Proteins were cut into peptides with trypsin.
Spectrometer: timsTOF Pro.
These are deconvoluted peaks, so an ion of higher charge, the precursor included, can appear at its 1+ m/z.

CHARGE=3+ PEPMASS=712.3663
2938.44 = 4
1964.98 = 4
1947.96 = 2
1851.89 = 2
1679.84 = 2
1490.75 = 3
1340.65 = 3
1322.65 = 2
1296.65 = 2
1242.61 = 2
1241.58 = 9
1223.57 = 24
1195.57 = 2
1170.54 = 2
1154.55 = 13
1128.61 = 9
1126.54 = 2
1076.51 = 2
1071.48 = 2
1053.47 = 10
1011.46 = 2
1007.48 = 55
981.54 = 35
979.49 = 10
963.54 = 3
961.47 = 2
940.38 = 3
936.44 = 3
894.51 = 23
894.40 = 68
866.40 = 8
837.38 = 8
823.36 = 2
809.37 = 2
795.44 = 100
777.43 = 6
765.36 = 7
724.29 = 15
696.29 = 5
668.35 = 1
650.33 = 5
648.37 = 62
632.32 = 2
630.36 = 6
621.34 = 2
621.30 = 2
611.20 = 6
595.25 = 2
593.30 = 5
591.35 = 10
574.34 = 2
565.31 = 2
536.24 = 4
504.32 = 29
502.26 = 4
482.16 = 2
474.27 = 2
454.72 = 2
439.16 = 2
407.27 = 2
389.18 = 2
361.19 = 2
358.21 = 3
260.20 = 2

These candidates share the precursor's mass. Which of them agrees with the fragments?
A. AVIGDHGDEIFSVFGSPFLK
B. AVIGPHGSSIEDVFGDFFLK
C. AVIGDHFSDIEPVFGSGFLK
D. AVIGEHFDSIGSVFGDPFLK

A, peptide AVIGDHGDEIFSVFGSPFLK. Matches (b and y ions) = 22 for A, 4 for B, 6 for C and 6 for D.

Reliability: confident
Peak annotations: y2 (260.20), internal PFL (358.21), internal FGSP (389.18), y3 (407.27), internal HGDE (439.16), y4 (504.32), a6 (565.31), y5 (591.35), b6 (593.30), b12++ (621.30), y11++ (621.34), y6-H2O (630.36), b7-H2O (632.32), y6 (648.37), b7 (650.33), b8 (765.36), y7-H2O (777.43), y7 (795.44), a9 (866.40), b9 (894.40), y8 (894.51), y9-H2O (963.54), a10 (979.49), y9 (981.54), b10 (1007.48), y10 (1128.61), b11 (1154.55), b12-H2O (1223.57), b12 (1241.58), b13-H2O (1322.65), b13 (1340.65), y15 (1679.84), y17 (1851.89), y18-NH3 (1947.96), y18 (1964.98)